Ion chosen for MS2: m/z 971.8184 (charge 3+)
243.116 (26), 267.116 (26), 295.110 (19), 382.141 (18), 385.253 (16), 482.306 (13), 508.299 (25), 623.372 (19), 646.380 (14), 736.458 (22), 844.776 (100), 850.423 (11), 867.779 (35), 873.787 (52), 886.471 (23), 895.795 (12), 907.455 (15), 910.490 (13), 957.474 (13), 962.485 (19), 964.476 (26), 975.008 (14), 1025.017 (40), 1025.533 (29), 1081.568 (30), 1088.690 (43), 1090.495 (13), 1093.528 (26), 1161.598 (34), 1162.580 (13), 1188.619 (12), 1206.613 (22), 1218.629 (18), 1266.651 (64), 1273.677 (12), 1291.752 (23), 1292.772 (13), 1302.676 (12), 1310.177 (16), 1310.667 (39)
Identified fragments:
m/z 508.299: y4
m/z 1291.752: y11
m/z 646.380: y11^2
m/z 910.490: y15^2
m/z 1025.017: y17^2
m/z 1081.568: y18^2
m/z 1161.598: y19^2
m/z 1266.651: y21^2
m/z 844.776: y21^3
m/z 1310.177: y22^2
m/z 873.787: y22^3
m/z 295.110: b2
m/z 382.141: b3
m/z 1090.495: b18^2
m/z 267.116: a2
Match: MYSPLC[Carbamidomethyl]LTQDEFHPFIEALLPHVR
Estimated confidence: high
Modifications: carbamidomethylation on C6
Elemental formula: C134H201N33O36S2
Cleavages seen: 9 of 23
Precursor neutral mass: 2912.433 Da

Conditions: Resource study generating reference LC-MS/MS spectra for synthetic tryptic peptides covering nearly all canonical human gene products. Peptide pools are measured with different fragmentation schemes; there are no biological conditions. Recorded for this sample: run type: standard. Fragmentation was done with HCD. These are synthetic peptides, not a digest.